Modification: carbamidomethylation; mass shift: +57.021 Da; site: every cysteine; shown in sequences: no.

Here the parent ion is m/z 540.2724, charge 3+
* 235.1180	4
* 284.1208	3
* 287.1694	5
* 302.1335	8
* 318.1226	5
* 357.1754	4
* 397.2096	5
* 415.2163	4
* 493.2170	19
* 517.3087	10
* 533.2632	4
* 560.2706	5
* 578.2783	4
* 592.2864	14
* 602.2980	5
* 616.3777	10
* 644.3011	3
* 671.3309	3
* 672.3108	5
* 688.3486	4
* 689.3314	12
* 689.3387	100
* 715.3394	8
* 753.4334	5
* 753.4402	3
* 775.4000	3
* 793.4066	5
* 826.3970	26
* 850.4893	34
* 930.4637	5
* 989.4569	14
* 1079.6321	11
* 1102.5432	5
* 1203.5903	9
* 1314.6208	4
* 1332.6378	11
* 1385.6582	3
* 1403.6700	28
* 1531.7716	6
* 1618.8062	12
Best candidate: SKAETIYHPVGTCR (secure)
PTMs: only the fixed ones | Formula: C69H111N21O22S | Error: +1.3 ppm | Cleavages seen: 10 of 13 | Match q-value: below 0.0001 | Precursor neutral mass: 1617.795 Da | Order not shown by the fragments: G11-R14
Fragment ions: y(6) at 689.34, y(12) at 1403.67, y(7) at 826.40, y(4) at 493.22, y(5) at 592.29, y(8) at 989.46, parent at 1618.81, y(11) at 1332.64, y(10) at 1203.59, internal AET at 302.13, y(13) at 1531.77, b(7) at 793.41, y(6)-NH3 at 672.31, b(8) at 930.46, y(10)++ at 602.30, b(7)++ at 397.21, y(2)-NH3 at 318.12, y(9) at 1102.54, b(3) at 287.17, internal HP at 235.12, internal AETI at 415.22, y(11)-H2O at 1314.62, internal AET-H2O at 284.12, b(7)-H2O at 775.40, y(6)-H2O at 671.33, y(12)-H2O at 1385.66

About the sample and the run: Sampled organism(s): Caulobacter vibrioides NA1000. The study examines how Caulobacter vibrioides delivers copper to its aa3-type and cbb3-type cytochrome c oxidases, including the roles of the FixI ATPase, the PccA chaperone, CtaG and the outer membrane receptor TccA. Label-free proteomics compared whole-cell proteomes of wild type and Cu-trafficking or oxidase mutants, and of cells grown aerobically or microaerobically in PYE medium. Sample conditions: strain: NA1000; material: whole cells. The digestion used trypsin. Spectrometer: timsTOF Pro.